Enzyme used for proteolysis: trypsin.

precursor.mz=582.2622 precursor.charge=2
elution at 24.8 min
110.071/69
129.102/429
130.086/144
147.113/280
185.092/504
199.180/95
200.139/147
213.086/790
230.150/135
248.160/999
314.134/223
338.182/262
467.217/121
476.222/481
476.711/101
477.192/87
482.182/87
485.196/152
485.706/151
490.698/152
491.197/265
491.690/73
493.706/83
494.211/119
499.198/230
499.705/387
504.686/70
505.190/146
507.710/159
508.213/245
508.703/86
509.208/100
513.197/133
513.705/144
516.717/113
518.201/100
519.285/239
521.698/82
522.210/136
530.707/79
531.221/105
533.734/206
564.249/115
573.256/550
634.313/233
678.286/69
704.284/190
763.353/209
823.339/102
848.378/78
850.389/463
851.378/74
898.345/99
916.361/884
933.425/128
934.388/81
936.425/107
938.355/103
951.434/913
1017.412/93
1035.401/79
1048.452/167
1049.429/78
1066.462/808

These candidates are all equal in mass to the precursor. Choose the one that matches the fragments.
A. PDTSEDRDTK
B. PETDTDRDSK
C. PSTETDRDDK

PDTSEDRDTK, choice A.

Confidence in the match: 0.99
What each peak is: 248.160 y2; 951.434 y8; 916.361 b8; 1066.462 y9; 213.086 b2; 573.256 precursor-H2O++; 185.092 a2; 476.222 y8++; 850.389 y7; 129.102 y1-H2O; 147.113 y1; 519.285 y4; 634.313 y5; 314.134 b3; 763.353 y6; 533.734 y9++; 1048.452 y9-H2O; 130.086 y1-NH3; 230.150 y2-H2O; 933.425 y8-H2O; 467.217 y8-H2O++; 509.208 b9++; 898.345 b8-H2O; 1017.412 b9; 1049.429 y9-NH3; 851.378 y7 iso1